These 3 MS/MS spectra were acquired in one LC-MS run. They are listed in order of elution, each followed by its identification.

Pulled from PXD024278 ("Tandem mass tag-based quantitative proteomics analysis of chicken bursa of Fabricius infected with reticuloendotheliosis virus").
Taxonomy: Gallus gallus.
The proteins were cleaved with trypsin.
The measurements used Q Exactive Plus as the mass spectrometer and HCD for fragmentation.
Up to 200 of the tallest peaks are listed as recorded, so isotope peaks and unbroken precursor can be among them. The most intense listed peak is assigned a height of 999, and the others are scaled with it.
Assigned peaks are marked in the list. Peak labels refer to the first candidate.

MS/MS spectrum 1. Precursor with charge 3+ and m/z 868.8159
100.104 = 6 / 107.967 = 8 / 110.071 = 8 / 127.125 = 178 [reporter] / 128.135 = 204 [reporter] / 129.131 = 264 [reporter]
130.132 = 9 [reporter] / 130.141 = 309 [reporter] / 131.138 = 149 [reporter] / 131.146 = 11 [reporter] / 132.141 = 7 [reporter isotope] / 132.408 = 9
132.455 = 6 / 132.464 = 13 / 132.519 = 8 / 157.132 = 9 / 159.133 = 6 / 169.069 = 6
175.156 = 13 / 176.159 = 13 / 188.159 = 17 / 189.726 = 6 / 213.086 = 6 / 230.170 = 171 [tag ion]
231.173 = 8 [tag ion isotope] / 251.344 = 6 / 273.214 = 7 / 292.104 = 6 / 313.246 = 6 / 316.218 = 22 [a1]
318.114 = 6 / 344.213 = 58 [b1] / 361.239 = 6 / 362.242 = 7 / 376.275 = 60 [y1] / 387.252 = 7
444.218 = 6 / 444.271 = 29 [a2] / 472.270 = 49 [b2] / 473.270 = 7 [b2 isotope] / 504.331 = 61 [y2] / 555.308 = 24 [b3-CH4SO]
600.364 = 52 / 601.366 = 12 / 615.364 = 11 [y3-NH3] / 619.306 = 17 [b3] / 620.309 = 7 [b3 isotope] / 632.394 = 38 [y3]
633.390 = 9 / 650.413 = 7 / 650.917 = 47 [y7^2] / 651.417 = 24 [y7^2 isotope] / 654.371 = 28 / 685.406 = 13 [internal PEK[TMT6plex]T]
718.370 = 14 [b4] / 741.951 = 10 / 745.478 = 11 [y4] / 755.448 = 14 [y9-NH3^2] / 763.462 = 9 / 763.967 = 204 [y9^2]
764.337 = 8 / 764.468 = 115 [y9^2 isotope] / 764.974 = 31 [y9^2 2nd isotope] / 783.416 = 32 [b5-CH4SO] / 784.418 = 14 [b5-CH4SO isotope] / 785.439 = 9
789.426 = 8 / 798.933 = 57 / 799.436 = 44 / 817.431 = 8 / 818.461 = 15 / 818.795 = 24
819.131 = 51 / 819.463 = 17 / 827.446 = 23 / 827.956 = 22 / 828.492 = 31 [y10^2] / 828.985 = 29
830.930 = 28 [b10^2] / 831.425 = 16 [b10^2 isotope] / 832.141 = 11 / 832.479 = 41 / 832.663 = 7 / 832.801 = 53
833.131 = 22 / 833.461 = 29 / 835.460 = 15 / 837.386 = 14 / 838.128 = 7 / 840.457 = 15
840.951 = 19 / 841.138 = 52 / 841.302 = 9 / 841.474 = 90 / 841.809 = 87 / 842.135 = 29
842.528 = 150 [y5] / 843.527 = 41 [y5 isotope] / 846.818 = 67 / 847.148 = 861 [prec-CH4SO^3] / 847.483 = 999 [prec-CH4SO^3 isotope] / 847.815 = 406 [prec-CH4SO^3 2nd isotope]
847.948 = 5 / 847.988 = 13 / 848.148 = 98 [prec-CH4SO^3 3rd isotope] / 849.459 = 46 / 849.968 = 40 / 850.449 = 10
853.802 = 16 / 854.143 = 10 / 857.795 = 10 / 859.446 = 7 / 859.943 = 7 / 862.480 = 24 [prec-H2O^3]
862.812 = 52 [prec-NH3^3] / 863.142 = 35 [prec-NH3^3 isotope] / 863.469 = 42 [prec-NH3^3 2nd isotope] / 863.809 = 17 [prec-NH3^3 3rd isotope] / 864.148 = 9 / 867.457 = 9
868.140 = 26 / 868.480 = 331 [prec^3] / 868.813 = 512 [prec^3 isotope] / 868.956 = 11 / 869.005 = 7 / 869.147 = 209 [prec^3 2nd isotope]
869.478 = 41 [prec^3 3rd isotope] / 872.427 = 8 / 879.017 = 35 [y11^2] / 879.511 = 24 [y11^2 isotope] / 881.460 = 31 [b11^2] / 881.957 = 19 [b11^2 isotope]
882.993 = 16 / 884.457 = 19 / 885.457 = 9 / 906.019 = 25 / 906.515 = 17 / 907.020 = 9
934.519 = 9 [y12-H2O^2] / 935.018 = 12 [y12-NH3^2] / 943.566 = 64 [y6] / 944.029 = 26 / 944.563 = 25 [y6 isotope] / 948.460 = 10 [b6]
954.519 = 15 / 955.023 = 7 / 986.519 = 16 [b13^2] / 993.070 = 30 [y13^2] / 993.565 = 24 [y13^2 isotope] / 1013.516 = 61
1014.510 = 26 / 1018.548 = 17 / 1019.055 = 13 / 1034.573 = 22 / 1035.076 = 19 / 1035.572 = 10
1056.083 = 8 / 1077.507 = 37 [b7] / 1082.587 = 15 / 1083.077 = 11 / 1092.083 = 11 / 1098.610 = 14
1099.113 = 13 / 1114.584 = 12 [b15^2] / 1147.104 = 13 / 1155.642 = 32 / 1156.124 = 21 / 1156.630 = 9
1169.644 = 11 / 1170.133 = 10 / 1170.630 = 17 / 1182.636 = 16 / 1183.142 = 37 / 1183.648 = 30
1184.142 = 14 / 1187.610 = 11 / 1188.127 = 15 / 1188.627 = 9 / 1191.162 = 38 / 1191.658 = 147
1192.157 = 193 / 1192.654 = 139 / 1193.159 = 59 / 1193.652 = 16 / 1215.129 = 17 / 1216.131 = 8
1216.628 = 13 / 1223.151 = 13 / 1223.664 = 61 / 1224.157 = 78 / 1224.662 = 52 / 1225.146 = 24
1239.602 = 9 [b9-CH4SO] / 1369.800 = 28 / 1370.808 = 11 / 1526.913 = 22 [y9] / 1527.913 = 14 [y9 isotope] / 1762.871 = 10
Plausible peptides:
1. [TMT6plex]-NQM[Oxidation]VETEPEK[TMT6plex]TPLQQK[TMT6plex] with an M+1 precursor [confident, 99%]
Molecular formula: C104[13C]12H194N25[15N]3O36S | Theoretical neutral mass: 2602.4245 Da | Matched intensity: 69% | Species: Gallus gallus | Precursor neutral mass: 2603.426 Da (M+1 peak)

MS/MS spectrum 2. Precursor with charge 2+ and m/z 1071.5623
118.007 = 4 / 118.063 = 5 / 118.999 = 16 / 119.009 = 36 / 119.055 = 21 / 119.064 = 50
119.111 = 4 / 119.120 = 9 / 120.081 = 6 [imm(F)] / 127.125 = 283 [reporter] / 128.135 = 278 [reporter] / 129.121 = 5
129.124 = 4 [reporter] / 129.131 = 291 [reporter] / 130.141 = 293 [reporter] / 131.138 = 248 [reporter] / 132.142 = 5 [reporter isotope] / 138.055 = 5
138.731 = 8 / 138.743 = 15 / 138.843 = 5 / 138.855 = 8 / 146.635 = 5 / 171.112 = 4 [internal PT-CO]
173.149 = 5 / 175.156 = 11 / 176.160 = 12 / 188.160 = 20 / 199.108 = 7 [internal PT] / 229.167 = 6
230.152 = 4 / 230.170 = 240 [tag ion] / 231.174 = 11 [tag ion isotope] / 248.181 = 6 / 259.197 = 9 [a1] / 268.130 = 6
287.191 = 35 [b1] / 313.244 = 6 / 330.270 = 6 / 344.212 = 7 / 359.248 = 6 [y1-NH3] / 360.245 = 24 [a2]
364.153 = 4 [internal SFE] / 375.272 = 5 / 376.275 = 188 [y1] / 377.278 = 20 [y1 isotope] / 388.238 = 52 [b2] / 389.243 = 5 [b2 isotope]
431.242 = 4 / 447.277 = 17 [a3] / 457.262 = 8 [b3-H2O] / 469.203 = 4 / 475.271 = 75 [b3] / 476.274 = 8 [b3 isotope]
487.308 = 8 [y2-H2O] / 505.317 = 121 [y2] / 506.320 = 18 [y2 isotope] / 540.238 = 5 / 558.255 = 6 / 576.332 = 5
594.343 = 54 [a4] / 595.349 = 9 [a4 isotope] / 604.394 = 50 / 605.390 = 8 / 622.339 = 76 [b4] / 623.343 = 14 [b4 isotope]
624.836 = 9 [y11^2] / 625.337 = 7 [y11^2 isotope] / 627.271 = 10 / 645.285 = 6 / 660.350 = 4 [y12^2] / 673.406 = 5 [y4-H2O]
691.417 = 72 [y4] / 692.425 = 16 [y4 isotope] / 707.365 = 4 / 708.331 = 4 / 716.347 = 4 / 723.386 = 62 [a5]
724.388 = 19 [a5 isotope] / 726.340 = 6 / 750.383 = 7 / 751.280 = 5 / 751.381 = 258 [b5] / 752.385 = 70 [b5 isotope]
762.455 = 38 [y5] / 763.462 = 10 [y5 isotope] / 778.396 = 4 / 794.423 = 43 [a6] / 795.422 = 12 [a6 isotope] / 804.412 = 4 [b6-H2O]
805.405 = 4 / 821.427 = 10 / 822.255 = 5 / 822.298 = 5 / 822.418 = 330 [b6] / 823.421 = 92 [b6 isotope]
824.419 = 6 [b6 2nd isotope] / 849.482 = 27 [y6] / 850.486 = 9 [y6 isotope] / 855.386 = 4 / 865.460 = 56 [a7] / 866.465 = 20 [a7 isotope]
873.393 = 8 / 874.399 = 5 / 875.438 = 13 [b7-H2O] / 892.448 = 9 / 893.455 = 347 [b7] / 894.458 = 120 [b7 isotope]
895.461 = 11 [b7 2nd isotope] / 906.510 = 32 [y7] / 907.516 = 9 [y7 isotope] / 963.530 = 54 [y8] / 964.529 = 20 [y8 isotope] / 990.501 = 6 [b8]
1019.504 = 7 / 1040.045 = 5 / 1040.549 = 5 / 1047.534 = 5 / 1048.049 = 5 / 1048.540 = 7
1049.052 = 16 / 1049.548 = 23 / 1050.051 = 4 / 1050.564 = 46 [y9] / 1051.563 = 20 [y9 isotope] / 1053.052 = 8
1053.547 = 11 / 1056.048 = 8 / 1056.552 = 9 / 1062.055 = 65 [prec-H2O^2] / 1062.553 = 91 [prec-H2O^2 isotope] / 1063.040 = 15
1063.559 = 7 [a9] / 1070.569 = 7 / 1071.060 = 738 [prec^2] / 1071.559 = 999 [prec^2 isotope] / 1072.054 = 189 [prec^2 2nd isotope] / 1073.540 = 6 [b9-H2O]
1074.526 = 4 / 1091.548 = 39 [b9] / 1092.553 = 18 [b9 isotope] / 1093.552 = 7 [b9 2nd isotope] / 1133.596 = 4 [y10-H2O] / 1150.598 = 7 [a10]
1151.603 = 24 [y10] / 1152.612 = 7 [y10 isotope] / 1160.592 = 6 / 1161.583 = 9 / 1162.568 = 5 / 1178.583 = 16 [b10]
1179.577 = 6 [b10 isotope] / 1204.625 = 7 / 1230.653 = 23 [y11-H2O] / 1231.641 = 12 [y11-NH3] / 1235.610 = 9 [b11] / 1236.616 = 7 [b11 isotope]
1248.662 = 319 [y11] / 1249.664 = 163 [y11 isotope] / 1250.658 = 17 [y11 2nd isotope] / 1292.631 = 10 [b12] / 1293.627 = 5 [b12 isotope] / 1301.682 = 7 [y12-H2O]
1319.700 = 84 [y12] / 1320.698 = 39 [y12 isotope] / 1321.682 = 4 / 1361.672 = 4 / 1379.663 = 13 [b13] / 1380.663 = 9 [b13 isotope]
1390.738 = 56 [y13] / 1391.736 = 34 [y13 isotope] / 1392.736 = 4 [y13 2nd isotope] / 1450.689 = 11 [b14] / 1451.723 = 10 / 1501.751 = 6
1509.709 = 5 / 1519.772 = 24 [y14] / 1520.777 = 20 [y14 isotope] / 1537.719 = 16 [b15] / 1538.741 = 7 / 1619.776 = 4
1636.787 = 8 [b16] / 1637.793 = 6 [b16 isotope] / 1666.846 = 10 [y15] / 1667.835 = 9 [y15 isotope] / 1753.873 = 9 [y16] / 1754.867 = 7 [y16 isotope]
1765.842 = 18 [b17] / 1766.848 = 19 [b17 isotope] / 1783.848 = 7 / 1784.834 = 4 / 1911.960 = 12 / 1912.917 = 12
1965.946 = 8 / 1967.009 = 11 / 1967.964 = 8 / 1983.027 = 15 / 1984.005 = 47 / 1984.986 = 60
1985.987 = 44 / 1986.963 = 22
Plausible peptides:
1. [TMT6plex]-GTSFEAAPTSGGSASVEK[TMT6plex] with an M+1 precursor [confident, 99%]
Molecular formula: C86[13C]8H151N21[15N]2O33 | Theoretical neutral mass: 2140.1054 Da | Matched intensity: 89% | Precursor neutral mass: 2141.110 Da (M+1 peak)

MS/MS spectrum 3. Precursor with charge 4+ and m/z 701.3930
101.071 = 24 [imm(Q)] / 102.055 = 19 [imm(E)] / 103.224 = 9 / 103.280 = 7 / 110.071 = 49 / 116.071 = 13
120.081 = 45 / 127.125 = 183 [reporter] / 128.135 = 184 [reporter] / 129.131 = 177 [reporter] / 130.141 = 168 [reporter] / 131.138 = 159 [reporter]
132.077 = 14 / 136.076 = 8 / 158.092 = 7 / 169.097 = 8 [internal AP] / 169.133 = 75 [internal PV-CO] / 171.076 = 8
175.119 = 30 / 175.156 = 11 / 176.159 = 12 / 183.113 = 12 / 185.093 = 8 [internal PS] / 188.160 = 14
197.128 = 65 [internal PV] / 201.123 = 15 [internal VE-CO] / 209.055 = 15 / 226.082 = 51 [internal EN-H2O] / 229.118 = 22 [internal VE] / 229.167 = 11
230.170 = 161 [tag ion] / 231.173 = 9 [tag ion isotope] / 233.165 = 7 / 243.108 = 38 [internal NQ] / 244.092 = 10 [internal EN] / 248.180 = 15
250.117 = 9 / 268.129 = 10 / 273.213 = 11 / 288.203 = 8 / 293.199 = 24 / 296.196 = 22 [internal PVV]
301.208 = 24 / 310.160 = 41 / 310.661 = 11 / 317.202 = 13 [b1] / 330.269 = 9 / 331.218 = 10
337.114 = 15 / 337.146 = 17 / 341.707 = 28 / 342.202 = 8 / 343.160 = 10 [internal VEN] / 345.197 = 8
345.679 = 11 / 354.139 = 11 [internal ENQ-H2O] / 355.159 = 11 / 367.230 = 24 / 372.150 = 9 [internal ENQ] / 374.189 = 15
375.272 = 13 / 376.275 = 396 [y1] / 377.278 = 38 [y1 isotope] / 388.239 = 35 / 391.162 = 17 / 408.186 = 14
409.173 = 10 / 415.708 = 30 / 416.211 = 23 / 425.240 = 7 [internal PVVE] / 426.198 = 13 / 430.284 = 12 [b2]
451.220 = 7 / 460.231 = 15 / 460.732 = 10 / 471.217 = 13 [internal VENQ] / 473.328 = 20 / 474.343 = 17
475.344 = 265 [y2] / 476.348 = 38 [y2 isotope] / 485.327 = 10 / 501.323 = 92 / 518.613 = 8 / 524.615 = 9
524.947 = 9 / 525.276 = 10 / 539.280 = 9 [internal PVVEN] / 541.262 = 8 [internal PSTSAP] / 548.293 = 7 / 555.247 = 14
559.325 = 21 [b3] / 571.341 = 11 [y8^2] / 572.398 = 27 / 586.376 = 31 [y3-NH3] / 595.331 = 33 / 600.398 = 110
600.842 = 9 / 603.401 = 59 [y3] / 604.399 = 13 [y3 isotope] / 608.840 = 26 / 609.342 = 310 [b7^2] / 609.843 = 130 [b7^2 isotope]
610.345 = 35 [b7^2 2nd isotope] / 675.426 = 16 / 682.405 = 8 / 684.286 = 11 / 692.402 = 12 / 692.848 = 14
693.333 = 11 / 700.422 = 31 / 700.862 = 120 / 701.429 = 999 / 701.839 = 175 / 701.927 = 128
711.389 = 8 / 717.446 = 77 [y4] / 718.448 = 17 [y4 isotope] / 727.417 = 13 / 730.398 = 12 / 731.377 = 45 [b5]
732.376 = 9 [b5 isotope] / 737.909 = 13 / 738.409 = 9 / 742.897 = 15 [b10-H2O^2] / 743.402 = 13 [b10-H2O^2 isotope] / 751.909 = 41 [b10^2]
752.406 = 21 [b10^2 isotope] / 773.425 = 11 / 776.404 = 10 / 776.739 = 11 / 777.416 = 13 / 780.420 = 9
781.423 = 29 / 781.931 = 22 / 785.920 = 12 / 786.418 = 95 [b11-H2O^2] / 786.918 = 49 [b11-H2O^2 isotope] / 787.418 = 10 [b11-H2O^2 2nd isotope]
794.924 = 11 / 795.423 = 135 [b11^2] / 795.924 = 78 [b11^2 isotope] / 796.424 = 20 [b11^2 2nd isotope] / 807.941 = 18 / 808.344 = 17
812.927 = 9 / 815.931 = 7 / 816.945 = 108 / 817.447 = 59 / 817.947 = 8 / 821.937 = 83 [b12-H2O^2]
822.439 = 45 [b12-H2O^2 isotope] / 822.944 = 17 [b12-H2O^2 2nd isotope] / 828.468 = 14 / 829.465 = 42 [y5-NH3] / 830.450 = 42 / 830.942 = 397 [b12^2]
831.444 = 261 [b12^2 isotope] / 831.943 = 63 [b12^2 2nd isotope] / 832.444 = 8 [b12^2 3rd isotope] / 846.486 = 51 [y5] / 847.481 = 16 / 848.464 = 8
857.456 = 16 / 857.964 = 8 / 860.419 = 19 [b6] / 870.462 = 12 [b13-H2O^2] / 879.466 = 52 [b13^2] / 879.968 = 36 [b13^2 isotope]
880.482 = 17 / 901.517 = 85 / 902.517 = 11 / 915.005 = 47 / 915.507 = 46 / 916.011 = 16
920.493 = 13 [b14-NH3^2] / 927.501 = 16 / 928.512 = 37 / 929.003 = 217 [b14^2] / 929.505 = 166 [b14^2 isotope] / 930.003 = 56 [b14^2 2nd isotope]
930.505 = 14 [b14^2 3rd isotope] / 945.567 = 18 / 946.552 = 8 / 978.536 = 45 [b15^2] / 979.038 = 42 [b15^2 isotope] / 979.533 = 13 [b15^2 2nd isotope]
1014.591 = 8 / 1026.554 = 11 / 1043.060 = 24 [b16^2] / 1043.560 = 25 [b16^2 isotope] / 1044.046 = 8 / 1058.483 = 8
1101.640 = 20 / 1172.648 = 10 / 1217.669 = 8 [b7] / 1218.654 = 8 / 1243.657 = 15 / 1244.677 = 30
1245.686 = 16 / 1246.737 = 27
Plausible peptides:
1. [TMT6plex]-SLEGDEK[TMT6plex]PSTSAPVVENQVK[TMT6plex] with an M+1 precursor [confident, 99%]
Molecular formula: C113[13C]12H208N27[15N]3O41 | Theoretical neutral mass: 2800.5427 Da | Matched intensity: 59% | Species: Gallus gallus | Precursor neutral mass: 2801.543 Da (M+1 peak)